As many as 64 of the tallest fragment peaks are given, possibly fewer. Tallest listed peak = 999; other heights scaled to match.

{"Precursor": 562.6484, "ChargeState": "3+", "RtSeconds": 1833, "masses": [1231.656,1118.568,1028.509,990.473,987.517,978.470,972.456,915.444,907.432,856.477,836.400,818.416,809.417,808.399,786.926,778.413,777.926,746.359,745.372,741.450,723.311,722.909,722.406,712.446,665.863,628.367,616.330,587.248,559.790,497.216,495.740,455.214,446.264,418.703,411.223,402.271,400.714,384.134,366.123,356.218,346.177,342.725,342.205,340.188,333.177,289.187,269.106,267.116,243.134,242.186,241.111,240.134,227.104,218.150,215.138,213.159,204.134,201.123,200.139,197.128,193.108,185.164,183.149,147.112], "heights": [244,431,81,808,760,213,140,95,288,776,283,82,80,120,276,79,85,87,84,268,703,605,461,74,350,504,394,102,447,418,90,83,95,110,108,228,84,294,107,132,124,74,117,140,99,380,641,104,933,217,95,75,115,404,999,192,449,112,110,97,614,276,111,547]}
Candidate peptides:
1. LEIVLKGDEKDLEGK (0.99)
Error: -0.8 ppm; Explained intensity: 49%; Backbone bonds with an ion: 10 of 14; Taxon: Saccharomyces cerevisiae; Measured neutral mass: 1684.923 Da
Assigned peaks: y_1 = 147.112 | int IV-CO = 185.164 | y_2 = 204.134 | int IV = 213.159 | a_2 = 215.138 | int LK = 242.186 | b_2 = 243.134 | y_3 = 333.177 | int EIV = 342.205 | b_3 = 356.218 | y_7-H2O^2 = 400.714 | y_4 = 446.264 | y_9^2 = 495.740 | y_10^2 = 559.790 | y_11^2 = 616.330 | y_12^2 = 665.863 | y_13^2 = 722.406 | y_13^2 iso1 = 722.909 | y_14-H2O^2 = 777.926 | y_14-NH3^2 = 778.413 | y_14^2 = 786.926 | y_8-H2O = 915.444 | y_9-H2O = 972.456 | y_9 = 990.473 | y_10 = 1118.568 | y_11 = 1231.656

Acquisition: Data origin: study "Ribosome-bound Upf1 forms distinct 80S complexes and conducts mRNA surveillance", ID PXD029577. The sample derives from Saccharomyces cerevisiae. The study asks when and how the nonsense-mediated mRNA decay factors Upf1, Upf2 and Upf3 associate with ribosomes in yeast. FLAG-tagged wild-type and mutant Upf proteins were immunopurified with their bound ribosomes, and the input and immunopurified ribosome fractions were analysed by mass spectrometry. Biological triplicates of each strain were measured in technical triplicate. The protease here was trypsin.